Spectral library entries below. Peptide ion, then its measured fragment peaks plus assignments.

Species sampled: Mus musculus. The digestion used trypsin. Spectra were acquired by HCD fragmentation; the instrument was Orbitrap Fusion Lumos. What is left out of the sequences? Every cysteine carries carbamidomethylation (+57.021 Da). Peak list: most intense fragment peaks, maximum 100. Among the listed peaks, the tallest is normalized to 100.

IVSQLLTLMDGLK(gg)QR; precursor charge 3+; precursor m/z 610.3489
147.113	5	?
171.113	6	int GL
175.118	19	y1
175.130	3	?
178.284	5	?
181.060	6	?
185.164	100	a2
186.124	5	?
187.144	13	int LT-CO
197.128	5	int LT-H2O
199.180	9	int LL-CO
201.124	7	?
206.099	7	?
213.159	38	b2
215.138	12	int LT
216.097	44	int SQ
227.175	11	int LL
242.150	5	int QL
251.121	38	?
279.115	17	?
297.155	6	int VSQ-H2O
303.176	21	y2
303.214	3	?
310.213	7	int LLT-H2O
315.167	7	int VSQ
328.222	7	int LLT
329.182	52	int SQL
355.070	17	?
358.213	5	y5++
375.233	6	?
388.167	5	?
412.217	5	?
414.271	6	?
428.249	10	b4
442.266	12	int SQLL
444.717	6	?
481.250	9	y7++
494.250	5	?
497.315	7	?
506.274	15	?
511.286	5	?
525.301	14	?
537.792	6	y8++
541.330	10	b5
543.311	10	?
545.317	38	y3
562.319	6	?
563.367	6	?
588.315	4	y9++
602.316	4	?
607.332	7	?
621.359	5	?
624.365	7	?
638.387	13	?
644.850	7	y10++
658.392	9	y4
692.402	13	y11-H2O++
693.391	6	?
701.402	5	y11++
715.419	73	y5
724.373	7	?
731.842	9	?
732.346	10	?
737.447	13	b7-H2O
745.366	6	?
787.411	7	?
799.934	6	y13-H2O++
800.423	6	y13-NH3++
801.888	8	?
808.407	6	?
808.944	8	y13++
809.425	16	?
828.320	12	?
830.449	99	y6
837.453	7	?
839.472	9	?
858.485	7	y14++
937.501	9	?
940.402	13	?
941.402	33	?
943.439	13	?
961.312	5	?
961.485	98	y7
1074.566	49	y8
1088.475	18	?
1158.594	8	y9-NH3
1175.615	95	y9
1175.856	7	?
1288.691	34	y10
1401.796	15	y11
Reliability: 0.99

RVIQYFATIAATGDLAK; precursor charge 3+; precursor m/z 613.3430
147.112	10	y1
155.081	7	?
157.133	5	?
159.091	8	?
165.102	6	?
169.097	9	?
171.112	8	?
175.118	8	?
186.123	56	?
187.144	14	?
200.102	13	?
201.086	12	?
214.117	21	?
218.113	8	?
246.180	6	?
276.133	14	?
303.203	35	?
328.160	9	?
348.154	10	?
365.182	5	?
404.229	8	b6++
418.229	6	?
430.196	6	?
439.746	6	b7++
475.252	39	?
481.264	19	b8-H2O++
490.271	16	b8++
492.233	6	?
497.317	17	b4
497.757	8	?
523.809	15	?
537.805	12	b9-H2O++
548.253	8	?
574.320	6	?
576.300	71	?
582.323	8	b10++
598.368	6	?
643.346	7	b5-NH3
652.829	7	?
653.332	8	?
660.381	64	b5
661.341	23	?
662.359	17	y13-H2O++
675.363	58	y7
677.358	8	?
682.382	7	?
687.346	7	?
729.383	7	y8-NH3
737.887	10	?
738.392	11	?
744.365	12	?
746.406	100	y8
774.416	18	?
775.405	8	?
777.396	7	?
797.363	16	?
800.415	7	?
807.454	34	b6
845.391	12	?
850.489	9	a7
857.449	24	?
859.477	18	y9
860.493	7	?
864.416	9	?
878.487	37	b7
903.454	16	?
904.476	9	?
935.491	14	?
936.514	8	?
951.524	8	?
960.532	17	y10
961.529	61	b8-H2O
974.495	8	?
979.535	60	b8
982.455	11	?
1031.564	11	y11
1064.628	8	a9
1092.613	13	b9
1132.614	10	?
1163.662	16	b10
1261.662	14	?
Reliability: 0.99

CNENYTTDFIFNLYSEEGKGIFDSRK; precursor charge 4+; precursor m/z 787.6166
175.119	7	?
187.144	8	?
200.139	7	?
217.080	5	int TD
233.164	7	?
235.107	7	?
242.149	11	?
262.117	20	int FN
275.080	5	b2
375.201	10	int IFN
376.199	6	?
390.244	32	y3
404.124	5	b3
424.156	5	?
491.173	6	?
504.291	5	y9++
505.267	5	y4
518.165	12	b4
633.329	5	y11++
650.364	7	?
652.338	13	y5
664.198	6	b5-NH3
676.841	20	y12++
681.229	23	b5
692.873	7	?
695.343	6	?
701.400	4	?
707.391	14	?
719.369	5	?
758.377	51	y13++
775.391	6	?
781.757	7	?
808.396	5	?
814.914	21	y14++
815.414	25	y14++ isotope
822.447	26	y7
835.953	11	?
863.430	9	y15-NH3++
867.962	6	?
868.448	8	?
871.939	38	y15++
877.423	6	y22+++
877.929	7	?
910.957	10	?
923.477	8	?
924.487	13	?
936.968	19	y16-NH3++
945.480	78	y16++
945.977	100	y16++ isotope
975.523	16	?
981.320	9	b8-NH3
987.493	14	?
993.500	8	y17-NH3++
994.513	9	?
998.354	33	b8
1002.012	17	y17++
1002.516	31	y17++ isotope
1003.530	57	?
1004.031	84	?
1007.561	17	y9
1008.548	12	?
1051.551	10	?
1060.061	15	?
1060.582	31	?
1075.548	11	y18++
1126.505	8	?
1128.395	13	b9-NH3
1133.568	11	?
1136.599	10	y10
1145.413	19	b9
1184.594	8	?
1352.679	13	y12
1353.673	14	y12 isotope
1354.658	10	?
1500.720	8	?
Reliability: 0.99

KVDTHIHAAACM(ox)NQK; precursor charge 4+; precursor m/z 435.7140
147.112	21	y1
148.358	29	?
258.144	49	y2-NH3
272.145	29	?
275.171	31	y2
389.215	35	y3
402.229	19	?
407.713	60	b7-NH3++
414.253	67	?
416.228	92	b7++
437.749	28	?
443.230	48	b8-NH3++
451.743	100	b8++
452.258	39	?
472.250	30	y4-CH4SO
478.752	43	b9-NH3++
487.267	69	b9++
517.307	35	?
522.781	59	b10++
536.250	43	y4
557.295	28	?
602.794	31	b11++
666.395	26	?
686.298	24	?
696.281	26	y5
Reliability: 0.99

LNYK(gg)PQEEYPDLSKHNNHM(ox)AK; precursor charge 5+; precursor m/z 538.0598
183.113	8	?
187.144	22	?
200.139	4	a2
211.107	6	b2-NH3
213.086	8	int PD
215.138	20	?
226.118	10	int PQ
228.134	17	b2
241.082	3	int EE-H2O
250.118	7	?
259.092	6	int EE
265.118	3	?
271.139	5	?
317.172	4	b4++
328.223	11	?
346.176	3	?
355.160	7	int PQE
365.184	3	y3
391.198	7	b3
399.201	4	y10+++
399.264	4	?
406.208	8	int YK(gg)
408.221	3	?
431.200	4	?
434.195	6	y7++
448.565	6	?
463.894	3	?
464.224	4	?
467.179	3	?
469.898	48	y12+++
484.203	12	int PQEE
502.241	5	y4
503.237	3	?
509.757	4	?
509.983	4	?
510.241	3	?
514.238	8	?
514.489	6	?
520.249	10	int NYK(gg)
524.250	9	y13+++
525.884	3	?
541.295	3	int PDLSK
541.760	13	y9++
561.269	3	?
566.304	5	y10-CH4SO++
598.302	19	y10++
604.278	9	?
606.236	17	?
615.307	3	?
616.302	9	b4-NH3
619.270	3	?
623.818	5	y11-CH4SO++
631.299	4	b9-H2O++
633.332	11	b4
641.300	3	?
646.966	5	?
647.283	12	?
647.630	4	?
647.811	3	?
655.816	24	y11++
658.310	4	?
663.342	3	?
663.831	3	?
663.985	3	?
664.327	5	?
672.344	24	y12-CH4SO++
673.638	6	?
677.274	24	?
679.326	3	?
679.641	12	?
685.321	18	y17+++
695.339	7	y12-H2O++
695.831	10	y12-NH3++
704.339	100	y12++
704.483	4	?
726.342	5	?
730.324	6	y6
745.365	4	?
748.310	33	?
753.874	5	y13-CH4SO++
760.362	4	?
766.027	5	y18+++
766.699	3	?
769.347	3	?
777.357	3	y13-NH3++
785.875	13	y13++
803.392	4	y7-CH4SO
841.393	4	y14-H2O++
850.392	7	y14++
859.349	3	?
861.396	32	?
867.387	10	y7
875.380	3	?
875.877	4	?
889.400	13	?
906.417	3	y15-NH3++
914.918	8	y15++
970.436	5	y16-NH3++
1003.453	3	?
1052.467	3	?
Reliability: 0.99

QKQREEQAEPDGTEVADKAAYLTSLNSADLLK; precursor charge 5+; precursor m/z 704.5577
157.133	6	?
171.076	5	?
173.128	9	?
202.083	4	int NS
260.196	6	y2
315.167	5	int ADK
373.281	7	y3
388.146	5	int NSAD
456.211	5	?
488.310	5	y4
541.764	5	?
555.271	12	b9-H2O++
555.765	22	b9-NH3++
559.343	14	y5
564.277	23	b9++
646.374	32	y6
653.821	6	?
654.075	5	?
662.321	4	?
670.319	9	b11++
690.322	5	b12-NH3++
694.352	5	?
698.831	6	b12++
699.853	10	?
700.126	13	?
700.372	12	?
719.366	5	?
722.348	8	?
728.021	12	b20+++
731.836	6	?
732.350	5	?
740.342	11	b13-H2O++
741.355	6	?
742.397	8	y7-H2O
743.393	19	y7-NH3
749.355	9	b13++
749.848	9	?
760.416	100	y7
773.037	7	?
776.372	6	?
776.701	10	?
782.370	16	b21+++
786.404	5	?
788.403	6	?
797.389	5	?
799.402	6	b6
804.868	9	b14-H2O++
805.062	7	?
805.365	18	b14-NH3++
813.867	23	b14++
815.404	5	?
820.067	6	b22+++
835.432	7	?
835.781	6	?
848.085	7	?
854.409	9	b15-H2O++
854.894	9	b15-NH3++
856.476	7	y8-NH3
863.412	13	b15++
870.755	5	?
871.419	6	?
873.499	24	y8
876.751	5	?
877.441	8	?
878.137	5	?
890.142	12	?
890.455	20	?
890.811	14	?
891.442	7	?
896.143	6	?
896.452	7	?
896.803	8	?
897.126	12	?
898.922	9	b16++
901.158	5	?
901.469	9	?
901.817	5	?
927.464	5	b7
943.509	7	y9-NH3
947.448	6	b17-H2O++
947.931	9	b17-NH3++
956.444	16	b17++
960.533	36	y9
962.520	5	?
964.952	6	?
982.442	10	?
998.502	5	b8
1044.548	7	y10-NH3
1055.497	7	?
1061.578	21	y10
1082.997	6	b20-NH3++
1083.519	8	?
1091.517	12	b20++
1110.514	10	b9-NH3
1127.543	30	b9
1129.558	6	?
1164.542	6	b21-NH3++
1173.049	7	b21++
1218.565	7	?
1331.636	5	?
Reliability: 0.99